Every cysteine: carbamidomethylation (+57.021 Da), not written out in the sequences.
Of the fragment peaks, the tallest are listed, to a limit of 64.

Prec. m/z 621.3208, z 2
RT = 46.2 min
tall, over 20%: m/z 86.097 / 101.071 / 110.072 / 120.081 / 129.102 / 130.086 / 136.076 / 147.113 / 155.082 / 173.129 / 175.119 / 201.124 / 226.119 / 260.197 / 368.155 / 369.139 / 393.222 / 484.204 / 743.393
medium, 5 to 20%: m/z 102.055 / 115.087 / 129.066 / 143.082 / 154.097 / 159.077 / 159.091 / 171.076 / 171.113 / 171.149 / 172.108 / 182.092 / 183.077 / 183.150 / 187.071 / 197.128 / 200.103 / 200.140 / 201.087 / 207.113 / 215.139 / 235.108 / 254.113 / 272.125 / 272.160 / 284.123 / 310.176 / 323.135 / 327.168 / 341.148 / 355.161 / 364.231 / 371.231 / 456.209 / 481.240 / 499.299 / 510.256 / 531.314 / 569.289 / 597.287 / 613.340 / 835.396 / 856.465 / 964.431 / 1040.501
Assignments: 147.113 y1+, 260.197 y2+, 531.314 y5+, 743.393 y7+, 200.103 b2+, 129.102 y1-H2O+, 130.086 y1-NH3+, 371.231 y3-H2O+, 182.092 b2-H2O+, 183.077 b2-NH3+, 254.113 b3-NH3+, 368.155 b4-H2O+, 369.139 b4-NH3+, 481.240 b5-H2O+, 835.396 b9-H2O+, 964.431 b10-H2O+, 101.071 a1+, 172.108 a2+, 272.125 internal-AAE, 284.123 internal-PDA, 355.161 internal-PDAA, 484.204 internal-PDAAE, 597.287 internal-PDAAEL, 86.097 immonium L/I, 102.055 immonium E
Proposed peptide: QAADLPDAAELK
Match confidence: 0.99
PTMs: none | Chemical formula: C53H88N14O20 | Error: -2.3 ppm | Intensity explained: 49%

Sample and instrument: Proteolysis was carried out with trypsin. The mass spectrometer used was Q Exactive, with HCD as the fragmentation method.